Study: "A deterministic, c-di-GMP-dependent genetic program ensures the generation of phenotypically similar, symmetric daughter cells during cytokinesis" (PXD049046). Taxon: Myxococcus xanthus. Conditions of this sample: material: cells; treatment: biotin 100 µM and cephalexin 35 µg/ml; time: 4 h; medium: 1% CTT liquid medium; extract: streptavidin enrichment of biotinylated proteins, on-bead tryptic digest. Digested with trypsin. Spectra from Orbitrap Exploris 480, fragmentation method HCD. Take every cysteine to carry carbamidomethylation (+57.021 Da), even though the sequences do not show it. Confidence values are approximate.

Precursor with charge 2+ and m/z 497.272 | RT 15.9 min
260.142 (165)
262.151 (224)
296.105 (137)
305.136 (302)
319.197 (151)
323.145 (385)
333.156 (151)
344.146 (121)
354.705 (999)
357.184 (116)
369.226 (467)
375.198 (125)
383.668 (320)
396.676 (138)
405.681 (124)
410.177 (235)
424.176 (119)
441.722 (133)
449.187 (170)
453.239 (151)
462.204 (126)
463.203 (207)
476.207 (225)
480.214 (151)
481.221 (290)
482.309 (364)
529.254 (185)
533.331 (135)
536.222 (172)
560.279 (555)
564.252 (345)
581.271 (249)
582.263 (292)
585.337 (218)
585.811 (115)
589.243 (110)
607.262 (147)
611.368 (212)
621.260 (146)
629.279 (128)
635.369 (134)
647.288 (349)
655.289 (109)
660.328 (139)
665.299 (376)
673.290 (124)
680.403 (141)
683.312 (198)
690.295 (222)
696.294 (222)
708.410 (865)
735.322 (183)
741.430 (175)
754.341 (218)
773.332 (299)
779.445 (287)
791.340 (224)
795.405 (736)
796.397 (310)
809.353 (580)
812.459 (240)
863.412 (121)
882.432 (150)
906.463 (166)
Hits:
1. DVAPELPPR, near certain, 99%
Mods: none
Formula: C44H72N12O14
Monoisotopic mass: 992.5291 Da
Matched intensity: 19%
Bond coverage: 4 of 8
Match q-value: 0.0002
Precursor neutral mass: 992.529 Da
Residues whose order the peaks leave open: D1-V2, P4-E5, P7-R9
Assignments:
mz,ion
354.705,y6^2+
369.226,y3
482.309,y4
708.410,y6
779.445,y7